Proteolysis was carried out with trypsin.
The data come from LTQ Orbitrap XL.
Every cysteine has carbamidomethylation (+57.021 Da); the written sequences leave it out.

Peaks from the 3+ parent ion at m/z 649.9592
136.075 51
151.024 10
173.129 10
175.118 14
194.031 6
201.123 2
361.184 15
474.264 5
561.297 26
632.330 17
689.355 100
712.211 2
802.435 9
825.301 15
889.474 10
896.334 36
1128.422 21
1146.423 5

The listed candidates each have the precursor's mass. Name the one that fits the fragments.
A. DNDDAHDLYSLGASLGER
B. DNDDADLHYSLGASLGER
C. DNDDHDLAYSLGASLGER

DNDDHDLAYSLGASLGER, choice C.

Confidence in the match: 99%
Peak assignments: 175.12: y1 +R, 361.18: y3 +GE, 474.26: y4 +L, 561.30: y5 +S, 632.33: y6 +A, 689.36: y7 +G, 802.44: y8 +L, 889.47: y9 +S, 712.21: b6, 825.30: b7 +L, 896.33: b8 +A, 1146.42: b10 +YS, 1128.42: b10-H2O, 173.13: internal SL-CO, 201.12: internal SL, 136.08: immonium Y